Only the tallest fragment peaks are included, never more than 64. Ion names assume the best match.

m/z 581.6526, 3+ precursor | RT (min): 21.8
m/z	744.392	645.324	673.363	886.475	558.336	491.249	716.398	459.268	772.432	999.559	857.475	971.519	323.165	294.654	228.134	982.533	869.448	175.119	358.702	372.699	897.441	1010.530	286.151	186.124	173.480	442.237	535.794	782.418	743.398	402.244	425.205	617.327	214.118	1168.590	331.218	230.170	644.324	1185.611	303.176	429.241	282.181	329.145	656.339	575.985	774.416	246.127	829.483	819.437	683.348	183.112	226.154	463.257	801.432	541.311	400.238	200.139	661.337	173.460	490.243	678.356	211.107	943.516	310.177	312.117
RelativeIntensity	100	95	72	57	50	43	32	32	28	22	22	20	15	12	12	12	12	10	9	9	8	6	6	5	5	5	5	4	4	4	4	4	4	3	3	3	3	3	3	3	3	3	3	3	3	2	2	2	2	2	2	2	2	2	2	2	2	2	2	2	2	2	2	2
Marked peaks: y1 (175.119), y2 (303.176), y3 (402.244), y4 (459.268), y5 (558.336), y6 (673.363), y7 (772.432), y8 (886.475), y9 (999.559), b1 (331.218), b2 (491.249), b4 (645.324), b5 (744.392), b6 (857.475), b7 (971.519), b9 (1185.611), y2-NH3 (286.151), y4-NH3 (442.237), y5-NH3 (541.311), y6-NH3 (656.339), y8-NH3 (869.448), y9-NH3 (982.533), b9-NH3 (1168.590), a2 (463.257), a4 (617.327), a5 (716.398), a6 (829.483), internal NV-CO (186.124), internal LN-CO (200.139), internal NV (214.118), internal LN (228.134), internal NVD (329.145), tag ion (230.170)
Match: (tmt)-TC(cam)PGVLNVDVGVQR (confident, 99%)
Modifications: a TMT 6/10/11-plex tag on the N-terminus and carbamidomethylation on C2; Calculated mass: 1741.9348 Da; Precursor error: +0.7 ppm; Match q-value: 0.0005; Source protein: 4Fe-4S ferredoxin-type domain-containing protein (CHLRE_03g204450v5, A0A2K3DZ46); Location: 701-714

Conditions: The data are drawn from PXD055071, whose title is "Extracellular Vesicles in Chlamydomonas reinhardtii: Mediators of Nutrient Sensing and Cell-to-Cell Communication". Sample source (organism): Chlamydomonas reinhardtii. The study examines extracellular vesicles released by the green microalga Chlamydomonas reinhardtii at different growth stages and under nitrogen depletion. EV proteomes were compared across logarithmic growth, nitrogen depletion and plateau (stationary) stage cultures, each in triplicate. Sample conditions: material: extracellular vesicles from culture medium. Proteins were digested with trypsin. Instrument and fragmentation method: Orbitrap Fusion, HCD.